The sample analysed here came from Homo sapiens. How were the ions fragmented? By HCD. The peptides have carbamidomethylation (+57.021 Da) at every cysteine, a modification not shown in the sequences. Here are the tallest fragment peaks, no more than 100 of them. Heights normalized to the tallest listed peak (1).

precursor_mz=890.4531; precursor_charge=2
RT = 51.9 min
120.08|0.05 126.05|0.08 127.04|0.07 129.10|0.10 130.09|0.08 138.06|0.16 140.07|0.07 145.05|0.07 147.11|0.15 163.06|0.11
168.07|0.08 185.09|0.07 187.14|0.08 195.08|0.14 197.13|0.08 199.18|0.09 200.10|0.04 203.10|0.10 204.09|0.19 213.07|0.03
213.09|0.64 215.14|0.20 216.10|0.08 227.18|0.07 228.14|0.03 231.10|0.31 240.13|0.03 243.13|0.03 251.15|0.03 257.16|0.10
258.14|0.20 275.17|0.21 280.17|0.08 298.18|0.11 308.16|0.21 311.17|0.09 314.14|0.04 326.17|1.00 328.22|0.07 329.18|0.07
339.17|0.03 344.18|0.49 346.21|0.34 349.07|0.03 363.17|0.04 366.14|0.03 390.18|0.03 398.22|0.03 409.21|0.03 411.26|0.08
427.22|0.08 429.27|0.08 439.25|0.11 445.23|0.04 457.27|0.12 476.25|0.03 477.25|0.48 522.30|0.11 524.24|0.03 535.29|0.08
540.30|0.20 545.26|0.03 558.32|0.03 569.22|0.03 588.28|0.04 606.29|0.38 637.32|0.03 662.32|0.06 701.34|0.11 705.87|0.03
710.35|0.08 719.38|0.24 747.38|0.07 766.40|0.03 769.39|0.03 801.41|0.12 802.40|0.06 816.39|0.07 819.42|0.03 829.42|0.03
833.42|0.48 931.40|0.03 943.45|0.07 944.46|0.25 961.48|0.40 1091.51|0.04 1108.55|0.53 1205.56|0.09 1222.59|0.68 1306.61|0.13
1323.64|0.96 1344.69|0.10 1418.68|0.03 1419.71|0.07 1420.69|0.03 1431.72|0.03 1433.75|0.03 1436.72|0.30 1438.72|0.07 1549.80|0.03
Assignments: y1 147.11, y2 275.17, y3 346.21, y4 477.25, y5 606.29, y6 719.38, y7 833.42, y8 961.48, y9 1108.55, y10 1222.59, y11 1323.64, y11++ 662.32, y12 1436.72, y13 1549.80, b2 231.10, b3 344.18, b4 457.27, b5 558.32, b7 819.42, y1-H2O 129.10, y1-NH3 130.09, y2-H2O 257.16, y2-NH3 258.14, y3-NH3 329.18, y7-NH3 816.39, y8-NH3 944.46, y9-NH3 1091.51, y10-NH3 1205.56, y11-NH3 1306.61, y12-NH3++ 710.35, y13-H2O++ 766.40, b2-H2O 213.09, b3-H2O 326.17, b4-H2O 439.25, b5-H2O 540.30, b7-H2O 801.41, b7-NH3 802.40, a2 203.10, a4 429.27, TI-CO internal 187.14, TI-H2O internal 197.13, IL-CO internal 199.18, AQ internal 200.10, TI internal 215.14, TN internal 216.10, IL internal 227.18, NL internal 228.14, LE internal 243.13, TIL internal 328.22, TNF internal 363.17, NFQ internal 390.18, LTNF internal 476.25, F immonium 120.08
Proposed sequence: ETILTNFQNLEMAQK, probability 0.99
Elemental formula: C77H126N20O26S | Calculated monoisotopic mass: 1778.8873 Da | Precursor mass error: +2.4 ppm | Bond coverage: 13 of 14 | Species: Homo sapiens | Residues the ladder does not order: E1-T2